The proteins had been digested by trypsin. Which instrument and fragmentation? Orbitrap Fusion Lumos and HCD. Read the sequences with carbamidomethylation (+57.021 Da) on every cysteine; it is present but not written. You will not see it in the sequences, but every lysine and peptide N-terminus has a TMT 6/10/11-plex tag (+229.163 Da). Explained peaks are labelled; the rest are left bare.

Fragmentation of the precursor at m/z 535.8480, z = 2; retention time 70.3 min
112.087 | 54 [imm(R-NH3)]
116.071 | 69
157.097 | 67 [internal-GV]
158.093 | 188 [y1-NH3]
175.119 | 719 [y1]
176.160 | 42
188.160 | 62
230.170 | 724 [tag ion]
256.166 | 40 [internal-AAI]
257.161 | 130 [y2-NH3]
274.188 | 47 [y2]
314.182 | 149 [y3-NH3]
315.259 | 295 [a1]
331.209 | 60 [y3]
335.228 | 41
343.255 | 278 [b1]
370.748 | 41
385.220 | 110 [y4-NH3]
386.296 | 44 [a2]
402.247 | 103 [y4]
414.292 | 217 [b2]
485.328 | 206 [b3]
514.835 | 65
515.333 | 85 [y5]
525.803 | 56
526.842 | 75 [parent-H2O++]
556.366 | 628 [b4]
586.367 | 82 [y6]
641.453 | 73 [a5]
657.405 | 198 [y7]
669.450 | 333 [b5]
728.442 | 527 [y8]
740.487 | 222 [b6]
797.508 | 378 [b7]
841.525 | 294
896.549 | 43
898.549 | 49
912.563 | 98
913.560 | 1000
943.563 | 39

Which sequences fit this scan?
* LAAAIAGVR (prob. 0.99)

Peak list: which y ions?
y1, y2, y3, y4, y5, y6, y7 and y8.

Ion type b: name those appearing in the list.
b1, b2, b3, b4, b5, b6 and b7.

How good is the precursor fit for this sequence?
Error in ppm: +0.4 (calculated m/z 535.8478).